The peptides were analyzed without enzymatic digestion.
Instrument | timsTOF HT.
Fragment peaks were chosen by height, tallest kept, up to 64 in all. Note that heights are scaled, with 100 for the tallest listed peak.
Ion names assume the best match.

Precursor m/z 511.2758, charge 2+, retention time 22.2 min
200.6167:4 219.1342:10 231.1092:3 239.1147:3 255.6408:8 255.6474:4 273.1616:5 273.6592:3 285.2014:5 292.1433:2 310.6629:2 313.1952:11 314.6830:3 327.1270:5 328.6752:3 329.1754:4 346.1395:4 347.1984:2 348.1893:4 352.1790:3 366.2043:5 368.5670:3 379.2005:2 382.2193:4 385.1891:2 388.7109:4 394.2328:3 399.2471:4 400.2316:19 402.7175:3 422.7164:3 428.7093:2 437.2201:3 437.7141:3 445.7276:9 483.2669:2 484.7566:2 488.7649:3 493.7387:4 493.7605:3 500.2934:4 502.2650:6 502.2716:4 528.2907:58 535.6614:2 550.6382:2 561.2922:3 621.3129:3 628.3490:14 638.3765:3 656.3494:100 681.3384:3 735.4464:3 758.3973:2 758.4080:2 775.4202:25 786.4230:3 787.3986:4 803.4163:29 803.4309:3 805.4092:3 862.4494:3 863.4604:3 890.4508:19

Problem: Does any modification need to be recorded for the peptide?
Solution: No, none to report.

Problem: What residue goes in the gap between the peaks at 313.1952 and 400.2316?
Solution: gap=87.0364; residue=serine (S); residue mass=87.0320

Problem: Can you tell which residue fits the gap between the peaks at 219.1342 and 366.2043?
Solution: The spacing comes out at 147.0701. That corresponds to phenylalanine (F), residue mass 147.0684.

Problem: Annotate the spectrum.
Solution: 219.1342 [y(2)]; 366.2043 [y(3)]; 313.1952 [b(3)]; 400.2316 [b(4)]; 200.6167 [b(4)++]; 528.2907 [b(5)]; 656.3494 [b(6)]; 328.6752 [b(6)++]; 803.4163 [b(7)]; 890.4508 [b(8)]; 445.7276 [b(8)++]; 348.1893 [y(3)-H2O]; 382.2193 [b(4)-H2O]; 255.6408 [b(5)-H2O++]; 437.2201 [b(8)-NH3++]; 285.2014 [a(3)]; 500.2934 [a(5)]; 628.3490 [a(6)]; 775.4202 [a(7)]; 862.4494 [a(8)]; 502.2716 [prec-H2O++]

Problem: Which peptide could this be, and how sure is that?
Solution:
1. RGVSQQFSL: high, 99%

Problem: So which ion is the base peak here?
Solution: The ion b(6) accounts for m/z 656.3494: the first 6 residues (RGVSQQ), charge 1+.

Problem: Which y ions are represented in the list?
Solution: y2 and y3.

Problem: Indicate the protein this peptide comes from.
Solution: E3 ubiquitin-protein ligase MGRN1 (Mgrn1, Q9D074), residues 165 to 173.

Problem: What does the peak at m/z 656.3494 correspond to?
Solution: Peak m/z 656.3494 -> b(6): the first 6 residues (RGVSQQ), charge 1+.